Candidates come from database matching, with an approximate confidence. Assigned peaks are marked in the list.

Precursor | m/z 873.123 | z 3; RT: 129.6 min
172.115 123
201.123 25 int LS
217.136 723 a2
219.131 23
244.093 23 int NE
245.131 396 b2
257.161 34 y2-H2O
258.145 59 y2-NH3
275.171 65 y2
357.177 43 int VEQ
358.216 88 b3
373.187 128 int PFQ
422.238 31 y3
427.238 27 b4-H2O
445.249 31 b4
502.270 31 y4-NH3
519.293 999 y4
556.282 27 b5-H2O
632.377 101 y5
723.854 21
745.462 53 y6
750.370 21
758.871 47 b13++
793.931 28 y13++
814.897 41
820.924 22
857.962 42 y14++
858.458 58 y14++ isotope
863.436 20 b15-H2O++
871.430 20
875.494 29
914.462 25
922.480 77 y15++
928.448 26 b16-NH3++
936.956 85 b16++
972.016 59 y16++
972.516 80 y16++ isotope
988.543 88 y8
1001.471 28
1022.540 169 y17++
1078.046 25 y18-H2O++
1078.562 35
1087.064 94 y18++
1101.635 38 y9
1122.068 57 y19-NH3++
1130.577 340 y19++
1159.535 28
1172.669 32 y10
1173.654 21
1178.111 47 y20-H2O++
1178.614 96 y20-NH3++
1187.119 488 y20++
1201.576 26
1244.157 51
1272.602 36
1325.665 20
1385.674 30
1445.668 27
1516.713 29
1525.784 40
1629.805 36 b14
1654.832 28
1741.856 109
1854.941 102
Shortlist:
- MILSETVEQREEALNELIPFQK: 99%
Modifications: none | Chemical formula: C115H189N29O38S | Explained intensity: 84% | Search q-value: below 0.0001

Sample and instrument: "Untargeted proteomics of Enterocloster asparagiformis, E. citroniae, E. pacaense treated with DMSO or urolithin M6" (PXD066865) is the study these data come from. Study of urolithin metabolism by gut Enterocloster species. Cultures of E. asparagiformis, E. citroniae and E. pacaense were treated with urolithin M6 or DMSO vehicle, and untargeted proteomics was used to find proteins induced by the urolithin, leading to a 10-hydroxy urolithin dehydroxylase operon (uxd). Recorded for this sample: material: cell lysate; treatment: vehicle (DMSO); time: 4 h. Protease used: trypsin. These spectra were measured on Orbitrap Fusion.